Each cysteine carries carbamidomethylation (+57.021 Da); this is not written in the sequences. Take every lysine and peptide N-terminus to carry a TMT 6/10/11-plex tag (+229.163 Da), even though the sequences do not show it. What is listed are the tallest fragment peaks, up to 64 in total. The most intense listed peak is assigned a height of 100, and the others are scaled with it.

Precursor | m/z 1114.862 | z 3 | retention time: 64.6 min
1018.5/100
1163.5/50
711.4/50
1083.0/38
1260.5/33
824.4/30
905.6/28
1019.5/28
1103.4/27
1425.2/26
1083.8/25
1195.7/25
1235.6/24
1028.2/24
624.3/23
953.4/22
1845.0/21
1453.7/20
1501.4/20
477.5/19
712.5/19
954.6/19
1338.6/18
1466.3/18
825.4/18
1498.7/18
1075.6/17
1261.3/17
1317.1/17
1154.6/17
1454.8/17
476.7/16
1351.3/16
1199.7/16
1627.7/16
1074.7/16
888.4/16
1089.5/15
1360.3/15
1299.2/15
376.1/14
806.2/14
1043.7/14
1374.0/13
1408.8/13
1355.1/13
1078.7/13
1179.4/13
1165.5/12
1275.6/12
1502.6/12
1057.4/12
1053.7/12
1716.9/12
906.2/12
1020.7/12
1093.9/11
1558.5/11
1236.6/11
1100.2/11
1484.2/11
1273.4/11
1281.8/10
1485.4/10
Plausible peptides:
#1 FAENDVIGCFADFECGNDVELSFTK, secure
Modified residues: only the fixed ones
Molecular formula: C142[13C]8H222N32[15N]2O48S2
Intensity explained: 57%
Bonds covered: 14 of 24
Protein match: Heterogeneous nuclear ribonucleoprotein U-like protein 1 (HNRNPUL1, Q9BUJ2)
Residues: 323-347
Organism: Homo sapiens
Neutral mass: 3341.564 Da
Assigned peaks: y1 376.1, y6²⁺ or y2 477.5, y3 624.3, y4 711.4, y4 13C 712.5, b5 or y12-NH3²⁺ 806.2, y5 824.4, y5 13C 825.4, b6-NH3 or y13²⁺ 888.4, b6 905.6, y6 953.4, b7 1018.5, b7 13C 1019.5, b8-H2O 1057.4, b8 1075.6, y18²⁺ 1163.5, b19²⁺ 1195.7, b9 1235.6, b9 13C 1236.6, b20²⁺ 1260.5, y9 1281.8, b21²⁺ 1317.1, y10 1338.6, b22-H2O²⁺ 1351.3, b22²⁺ 1360.3, b11 1453.7, b11 13C 1454.8, b24²⁺ or y24²⁺ 1484.2, y11 1498.7, y12 1627.7

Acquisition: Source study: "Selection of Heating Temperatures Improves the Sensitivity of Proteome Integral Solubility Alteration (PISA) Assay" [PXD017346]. The sample under study is from Homo sapiens. Sample details: material: cell line lysate. Proteins were subjected to digestion with trypsin. Instrument = Orbitrap Fusion; fragmentation = CID. Fragment tolerance: 0.5 m/z.